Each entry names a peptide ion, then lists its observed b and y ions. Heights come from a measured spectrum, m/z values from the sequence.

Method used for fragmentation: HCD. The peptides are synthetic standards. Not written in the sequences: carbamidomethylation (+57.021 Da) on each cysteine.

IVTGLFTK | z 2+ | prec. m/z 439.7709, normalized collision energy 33
147.113[146] = y1
213.160[270] = b2
248.160[208] = y2
283.171[10] = y5^2+
314.207[13] = b3
333.695[10] = y6^2+
371.229[16] = b4
395.229[238] = y3
508.313[50] = y4
565.334[143] = y5
666.382[1000] = y6
765.451[251] = y7

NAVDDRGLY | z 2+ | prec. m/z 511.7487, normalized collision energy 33
182.081[217] = y1
186.087[406] = b2
285.156[159] = b3
295.165[25] = y2
312.161[2] = y5^2+
352.187[3] = y3
419.209[11] = y7^2+
508.288[132] = y4
623.315[487] = y5
671.311[8] = b6
728.332[36] = b7
738.342[1000] = y6
837.410[802] = y7
841.416[46] = b8
908.447[105] = y8

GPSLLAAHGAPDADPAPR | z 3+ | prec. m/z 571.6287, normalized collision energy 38
155.081[120] = b2
172.108[6] = y3^2+
175.119[52] = y1
220.634[30] = y4^2+
242.114[108] = b3
272.172[54] = y2
343.209[24] = y3
355.198[13] = b4
374.211[11] = b8^2+
419.706[21] = y8^2+
440.262[1000] = y4
552.265[42] = y11^2+
587.784[9] = y12^2+
623.302[15] = y13^2+
626.326[57] = y6
679.844[20] = y14^2+
736.386[10] = y15^2+
741.353[32] = y7
779.902[30] = y16^2+
804.436[9] = b9
838.405[124] = y8
875.473[16] = b10
909.442[33] = y9
966.464[94] = y10
1103.523[24] = y11
1174.560[9] = y12

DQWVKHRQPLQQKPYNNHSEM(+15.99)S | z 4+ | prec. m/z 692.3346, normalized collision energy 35
106.050[133] = y1
244.093[1000] = b2
253.085[326] = y2
382.128[29] = y3
408.177[10] = y10^3+
430.172[331] = b3
469.160[21] = y4
472.921[19] = b11^3+
475.751[33] = b7^2+
529.241[66] = b4
539.781[124] = b8^2+
547.714[54] = y9^2+
588.307[70] = b9^2+
590.657[37] = b14^3+
606.219[34] = y5
644.849[165] = b10^2+
645.011[12] = b15^3+
657.336[36] = b5
658.315[30] = y16^3+
704.001[37] = y17^3+
708.878[226] = b11^2+
721.040[30] = b17^3+
746.699[49] = y18^3+
766.726[54] = b18^3+
772.908[189] = b12^2+
779.722[30] = y19^3+
795.737[42] = b19^3+
834.305[31] = y7
836.955[74] = b13^2+
838.751[60] = b20^3+
997.368[35] = y8
1081.056[23] = b17^2+
1094.421[110] = y9

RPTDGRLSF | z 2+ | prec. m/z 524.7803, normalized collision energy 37
166.086[315] = y1
253.118[311] = y2
254.161[83] = b2
342.183[407] = b6^2+
355.209[84] = b3
366.202[16] = y3
398.725[80] = b7^2+
442.241[312] = b8^2+
446.730[223] = y8^2+
470.236[730] = b4
522.303[20] = y4
527.257[145] = b5
579.325[1000] = y5
683.358[8] = b6
694.352[161] = y6
795.400[249] = y7
892.452[812] = y8